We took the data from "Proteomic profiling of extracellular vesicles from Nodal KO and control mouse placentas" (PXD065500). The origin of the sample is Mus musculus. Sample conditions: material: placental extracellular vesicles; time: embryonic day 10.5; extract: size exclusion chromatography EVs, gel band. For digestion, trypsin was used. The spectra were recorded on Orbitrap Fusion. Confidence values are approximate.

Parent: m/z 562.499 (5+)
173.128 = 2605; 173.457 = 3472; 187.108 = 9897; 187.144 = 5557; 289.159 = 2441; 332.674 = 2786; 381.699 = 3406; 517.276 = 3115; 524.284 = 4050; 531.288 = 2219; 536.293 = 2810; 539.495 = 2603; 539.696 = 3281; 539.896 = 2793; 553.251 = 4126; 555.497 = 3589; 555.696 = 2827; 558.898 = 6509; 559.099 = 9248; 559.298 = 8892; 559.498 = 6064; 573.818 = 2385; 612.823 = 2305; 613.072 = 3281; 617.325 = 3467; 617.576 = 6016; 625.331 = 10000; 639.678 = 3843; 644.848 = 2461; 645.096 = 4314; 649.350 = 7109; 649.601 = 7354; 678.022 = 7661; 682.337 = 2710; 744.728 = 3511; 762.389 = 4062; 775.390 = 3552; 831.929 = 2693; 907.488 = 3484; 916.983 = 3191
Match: DVKPHSLDGLRSDELLGLTHTYSVR
Assignment confidence: 99%
PTMs: none
Calculated monoisotopic mass: 2807.4566 Da
Share of listed intensity explained: 61%
Cleavages seen: 13 of 24
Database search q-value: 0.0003
Species: Mus musculus
Order not shown by the fragments: V2-H5, G9-E14, Y22-R25
Explained peaks:
173.128 = 2605 [none]; 173.457 = 3472 [none]; 187.108 = 9897 [a2+]; 187.144 = 5557 [none]; 289.159 = 2441 [b5++]; 332.674 = 2786 [b6++]; 381.699 = 3406 [y6++]; 517.276 = 3115 [y9++]; 524.284 = 4050 [y4+]; 531.288 = 2219 [none]; 536.293 = 2810 [none]; 539.495 = 2603 [y24^5]; 539.696 = 3281 [y24^5 isotope]; 539.896 = 2793 [y24^5 2nd isotope]; 553.251 = 4126 [none]; 555.497 = 3589 [none]; 555.696 = 2827 [none]; 558.898 = 6509 [precursor-H2O^5]; 559.099 = 9248 [precursor-NH3^5]; 559.298 = 8892 [b5-H2O+]; 559.498 = 6064 [none]; 573.818 = 2385 [y10++]; 612.823 = 2305 [none]; 613.072 = 3281 [none]; 617.325 = 3467 [none]; 617.576 = 6016 [none]; 625.331 = 10000 [y5+]; 639.678 = 3843 [y17+++]; 644.848 = 2461 [none]; 645.096 = 4314 [none]; 649.350 = 7109 [b18+++]; 649.601 = 7354 [none]; 678.022 = 7661 [y18+++]; 682.337 = 2710 [none]; 744.728 = 3511 [y20+++]; 762.389 = 4062 [y6+]; 775.390 = 3552 [b14++]; 831.929 = 2693 [b15++]; 907.488 = 3484 [none]; 916.983 = 3191 [b17++]